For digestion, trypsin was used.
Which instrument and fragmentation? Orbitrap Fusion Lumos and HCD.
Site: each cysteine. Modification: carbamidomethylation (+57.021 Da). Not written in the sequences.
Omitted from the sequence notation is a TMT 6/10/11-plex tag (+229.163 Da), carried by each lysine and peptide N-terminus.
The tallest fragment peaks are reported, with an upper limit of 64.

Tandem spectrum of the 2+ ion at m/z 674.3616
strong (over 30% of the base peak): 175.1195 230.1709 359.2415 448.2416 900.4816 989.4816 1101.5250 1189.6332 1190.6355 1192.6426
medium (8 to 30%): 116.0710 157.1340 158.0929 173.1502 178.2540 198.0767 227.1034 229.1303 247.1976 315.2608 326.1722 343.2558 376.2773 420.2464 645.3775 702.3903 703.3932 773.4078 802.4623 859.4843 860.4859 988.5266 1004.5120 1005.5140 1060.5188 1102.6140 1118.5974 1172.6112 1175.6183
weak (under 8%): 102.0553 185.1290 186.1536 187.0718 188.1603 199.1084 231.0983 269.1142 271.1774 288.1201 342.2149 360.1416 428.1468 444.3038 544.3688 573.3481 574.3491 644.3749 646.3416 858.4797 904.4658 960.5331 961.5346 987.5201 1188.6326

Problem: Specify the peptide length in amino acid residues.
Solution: 9 amino acid residues.

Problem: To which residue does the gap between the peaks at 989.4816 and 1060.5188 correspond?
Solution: Here the gap is 71.0372, a match for alanine (A) with its residue mass of 71.0371.

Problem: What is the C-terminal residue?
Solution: That is arginine (R).

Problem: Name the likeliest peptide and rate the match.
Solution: W(+31.99)PEVTDAIR (probable)

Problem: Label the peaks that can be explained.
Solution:
mz,ion
175.12,y1
359.24,y3
900.48,y8
448.24,b1
773.41,b4
989.48,b6
1060.52,b7
158.09,y1-17
271.18,y2-17
342.21,y3-17
420.25,a1
646.34,a3
288.12,int. TDA
326.17,int. PEV
102.06,E immonium
230.17,intact tag

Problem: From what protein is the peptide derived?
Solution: Sulfite reductase, dissimilatory-type beta subunit (Dhaf_0253, B8G0Q2), residues 285 to 293.

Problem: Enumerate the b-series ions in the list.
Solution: b1, b4, b6 and b7.

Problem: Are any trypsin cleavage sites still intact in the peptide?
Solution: No, none.

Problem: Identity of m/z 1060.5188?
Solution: m/z 1060.5188 is assigned as b7, that is, the first 7 residues (WPEVTDA), charge 1+.